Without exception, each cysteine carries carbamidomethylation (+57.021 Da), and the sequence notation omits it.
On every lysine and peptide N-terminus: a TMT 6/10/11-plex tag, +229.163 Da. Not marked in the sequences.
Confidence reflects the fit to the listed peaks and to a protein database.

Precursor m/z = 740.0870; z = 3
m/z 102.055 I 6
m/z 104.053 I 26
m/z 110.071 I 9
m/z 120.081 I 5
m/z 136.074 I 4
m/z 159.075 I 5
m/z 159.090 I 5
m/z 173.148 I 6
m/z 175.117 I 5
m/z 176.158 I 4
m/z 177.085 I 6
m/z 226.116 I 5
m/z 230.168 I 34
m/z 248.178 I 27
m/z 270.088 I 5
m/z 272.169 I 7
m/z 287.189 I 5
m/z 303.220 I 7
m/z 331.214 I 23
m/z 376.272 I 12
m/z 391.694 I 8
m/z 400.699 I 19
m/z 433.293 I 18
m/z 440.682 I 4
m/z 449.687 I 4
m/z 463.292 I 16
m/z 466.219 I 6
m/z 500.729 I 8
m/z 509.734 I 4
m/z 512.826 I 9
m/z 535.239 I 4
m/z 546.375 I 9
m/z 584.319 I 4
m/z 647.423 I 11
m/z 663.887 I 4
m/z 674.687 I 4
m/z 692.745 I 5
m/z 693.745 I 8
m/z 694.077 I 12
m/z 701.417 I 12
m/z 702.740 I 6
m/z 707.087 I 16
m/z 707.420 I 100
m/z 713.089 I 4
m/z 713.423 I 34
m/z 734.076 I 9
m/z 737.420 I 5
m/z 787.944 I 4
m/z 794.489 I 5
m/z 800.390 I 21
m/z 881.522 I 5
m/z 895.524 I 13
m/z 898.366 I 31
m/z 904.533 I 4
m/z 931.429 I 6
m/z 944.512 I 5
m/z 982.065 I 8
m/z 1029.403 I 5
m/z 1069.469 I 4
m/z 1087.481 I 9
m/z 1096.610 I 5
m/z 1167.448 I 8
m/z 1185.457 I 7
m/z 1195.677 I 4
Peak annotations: y(1) 376.272, y(2) 433.293, y(3) 546.375, y(4) 647.423, y(5) 794.489, y(6) 881.522, y(8) 1096.610, y(9) 1195.677, y(13)^2 944.512, b(1) 331.214, y(13)-H3PO4^2 895.524, b(5)-H3PO4^2 463.292, b(6)-H3PO4^2 512.826, b(9)-H3PO4^2 663.887, b(10)-H3PO4^2 737.420, b(11)-H3PO4^2 787.944, a(1) 303.220, precursor-H3PO4^3 707.420, precursor-H2O^3 734.076, Imm-F 120.081, whole tag 230.168
Top candidate: TPGKT[Phospho]VTNSFTIGK
ID confidence: high, 99%
Modifications: phosphorylation on T5; Molecular formula: C88[13C]12H168N20[15N]3O30P; Calculated monoisotopic mass: 2217.2379 Da; Precursor error: +0.6 ppm; Intensity explained: 44%; Cleavages seen: 9 of 13; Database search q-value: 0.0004; Source protein: Fatty acid-binding protein 10-A, liver basic (fabp10a, Q9I8L5); Position in protein: 54-67; Stretches of unproven order: P2-T5, T7-N8

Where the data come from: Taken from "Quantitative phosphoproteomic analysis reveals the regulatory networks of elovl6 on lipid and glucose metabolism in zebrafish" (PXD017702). The sample under study is from Danio rerio. The study asks how loss of the fatty acid elongase elovl6 rewires lipid and glucose metabolism in zebrafish liver. Livers of wild-type and elovl6 knockout fish (three fish pooled per sample, three samples per genotype) were analysed by transcriptomics, TMT proteomics and TMT phosphoproteomics. These runs are high-pH fractions of one TMT-labelled, phosphopeptide-enriched pool holding both genotypes. Conditions of this sample: material: liver; extract: IMAC phosphopeptide enrichment; tmt mix: wild type and elovl6 knockout livers. Protease used: trypsin. Which instrument and fragmentation? Q Exactive Plus and HCD.